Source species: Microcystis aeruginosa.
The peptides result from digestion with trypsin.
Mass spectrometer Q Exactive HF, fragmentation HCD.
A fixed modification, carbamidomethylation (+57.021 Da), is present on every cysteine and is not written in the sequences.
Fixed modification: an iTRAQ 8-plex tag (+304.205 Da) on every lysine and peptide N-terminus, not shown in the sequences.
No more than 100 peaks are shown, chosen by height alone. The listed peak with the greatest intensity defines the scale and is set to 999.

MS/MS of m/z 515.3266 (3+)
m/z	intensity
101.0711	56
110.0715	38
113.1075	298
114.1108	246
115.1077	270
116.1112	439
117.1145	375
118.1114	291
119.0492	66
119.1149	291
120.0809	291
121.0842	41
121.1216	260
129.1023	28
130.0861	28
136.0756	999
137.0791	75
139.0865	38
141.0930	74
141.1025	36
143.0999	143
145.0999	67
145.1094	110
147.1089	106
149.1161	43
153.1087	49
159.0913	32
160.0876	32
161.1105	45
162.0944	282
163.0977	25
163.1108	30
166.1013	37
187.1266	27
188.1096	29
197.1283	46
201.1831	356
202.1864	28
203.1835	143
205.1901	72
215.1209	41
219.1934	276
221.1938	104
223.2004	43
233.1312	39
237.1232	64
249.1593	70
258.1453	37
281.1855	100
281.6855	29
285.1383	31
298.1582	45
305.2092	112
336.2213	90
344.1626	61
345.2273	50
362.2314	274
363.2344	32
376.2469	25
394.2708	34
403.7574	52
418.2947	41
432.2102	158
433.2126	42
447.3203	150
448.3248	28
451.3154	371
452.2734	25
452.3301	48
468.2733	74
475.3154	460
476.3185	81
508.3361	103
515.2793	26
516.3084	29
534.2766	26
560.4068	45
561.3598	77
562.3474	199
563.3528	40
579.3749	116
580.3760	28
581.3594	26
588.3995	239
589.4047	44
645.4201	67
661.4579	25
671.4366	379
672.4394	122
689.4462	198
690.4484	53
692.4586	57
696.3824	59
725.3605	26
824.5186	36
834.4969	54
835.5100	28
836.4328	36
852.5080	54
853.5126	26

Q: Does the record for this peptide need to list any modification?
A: No, none.

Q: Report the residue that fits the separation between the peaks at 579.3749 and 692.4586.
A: The gap equals 113.0837 and corresponds to leucine or isoleucine (L/I), which has a residue mass of 113.0841.

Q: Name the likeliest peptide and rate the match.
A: GLLTYIQK (prob. 99%)

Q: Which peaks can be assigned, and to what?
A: 451.32 [y1]; 579.37 [y2]; 692.46 [y3]; 362.23 [b1]; 475.32 [b2]; 588.40 [b3]; 689.45 [b4]; 852.51 [b5]; 561.36 [y2-H2O]; 562.35 [y2-NH3]; 671.44 [b4-H2O]; 834.50 [b5-H2O]; 447.32 [a2]; 560.41 [a3]; 824.52 [a5]; 101.07 [Imm-Q]; 136.08 [Imm-Y]; 305.21 [cleaved tag]; 113.11 [tag reporter]; 114.11 [tag reporter]; 115.11 [tag reporter]; 116.11 [tag reporter]; 117.11 [tag reporter]; 118.11 [tag reporter]; 119.11 [tag reporter]; 121.12 [tag reporter]; 137.08 [Imm-Y M+1]; 363.23 [b1 M+1]; 448.32 [a2 M+1]; 476.32 [b2 M+1]; 563.35 [y2-NH3 M+1]; 580.38 [y2 M+1]; 589.40 [b3 M+1]; 672.44 [b4-H2O M+1]; 690.45 [b4 M+1]; 853.51 [b5 M+1]

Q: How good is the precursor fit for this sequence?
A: m/z calculated: 515.3271. Resulting error: -1.0 ppm.

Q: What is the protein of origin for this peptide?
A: Small ribosomal subunit protein uS15 (rpsO, B0JPD9), residues 65 to 72.